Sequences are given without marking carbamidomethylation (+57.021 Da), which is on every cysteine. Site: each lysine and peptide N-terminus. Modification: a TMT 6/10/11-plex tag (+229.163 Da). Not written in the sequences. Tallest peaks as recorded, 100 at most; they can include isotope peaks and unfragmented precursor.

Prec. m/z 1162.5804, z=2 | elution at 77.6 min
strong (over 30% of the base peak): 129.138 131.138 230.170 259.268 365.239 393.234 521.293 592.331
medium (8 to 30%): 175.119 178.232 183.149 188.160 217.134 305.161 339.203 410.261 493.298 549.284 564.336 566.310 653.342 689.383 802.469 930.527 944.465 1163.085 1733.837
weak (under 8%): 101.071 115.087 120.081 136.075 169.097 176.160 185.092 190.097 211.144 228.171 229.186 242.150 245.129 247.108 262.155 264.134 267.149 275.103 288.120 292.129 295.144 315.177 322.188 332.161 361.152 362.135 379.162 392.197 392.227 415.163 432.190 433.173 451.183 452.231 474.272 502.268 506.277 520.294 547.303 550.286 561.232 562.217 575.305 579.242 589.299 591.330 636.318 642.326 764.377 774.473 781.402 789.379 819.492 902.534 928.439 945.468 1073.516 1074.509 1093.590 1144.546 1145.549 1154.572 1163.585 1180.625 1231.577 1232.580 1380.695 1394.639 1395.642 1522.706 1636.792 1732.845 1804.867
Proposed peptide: YQAPIQYSAEYQSPFFR - near certain
Modifications: only the fixed ones | Elemental formula: C107[13C]4H155N24[15N]O30 | Theoretical neutral mass: 2323.1476 Da | Mass error: -0.6 ppm | Share of listed intensity explained: 78% | Cleavages seen: 15 of 16 | From protein: Putative sporulation-specific glycosylase YdhD (ydhD, O05495) | Species: Bacillus subtilis | Neutral mass: 2323.146 Da | Order taken from the database: P14-F15
Assigned peaks: 175.119: y1 +R | 322.188: y2 +F | 566.310: y4 +PF | 653.342: y5 +S | 781.402: y6 +Q | 944.465: y7 +Y | 1073.516: y8 +E | 1144.546: y9 +A | 1231.577: y10 +S | 1394.639: y11 +Y | 1522.706: y12 +Q | 1732.845: y14 +PI | 393.234: b1 +Y | 521.293: b2 +Q | 592.331: b3 +A | 689.383: b4 +P | 802.469: b5 +I | 930.527: b6 +Q | 1093.590: b7 +Y | 1180.625: b8 +S | 1380.695: b10 +AE | 305.161: y2-NH3 | 452.231: y3-NH3 | 549.284: y4-NH3 | 636.318: y5-NH3 | 764.377: y6-NH3 | 575.305: b3-NH3 | 365.239: a1 | 493.298: a2 | 564.336: a3 | 774.473: a5 | 902.534: a6 | 169.097: int AP | 183.149: int PI-CO | 185.092: int SP | 211.144: int PI | 217.134: int PF-CO | 242.150: int IQ | 245.129: int PF | 264.134: int QY-CO | 267.149: int FF-CO | 288.120: int SAE | 292.129: int QY | 295.144: int FF | 332.161: int SPF | 339.203: int PIQ | 361.152: int QYS-H2O | 379.162: int QYS | 392.197: int PFF | 451.183: int YSAE | 502.268: int PIQY | 589.299: int PIQYS | 101.071: imm. Q | 120.081: imm. F | 136.075: imm. Y | 230.170: cleaved tag | 129.138: reporter ion | 131.138: reporter ion | 550.286: y4-NH3 isotope | 945.468: y7 isotope | 1145.549: y9 isotope | 1232.580: y10 isotope | 1395.642: y11 isotope

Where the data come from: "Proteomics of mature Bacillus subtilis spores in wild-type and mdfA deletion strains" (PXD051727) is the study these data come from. The sample comes from Bacillus subtilis PY79. Sample conditions: strain: PY79; material: mature spores; extract: high pH reversed-phase peptide fraction; fraction: 5. Proteolytic enzyme: trypsin. Data were collected on Orbitrap Fusion.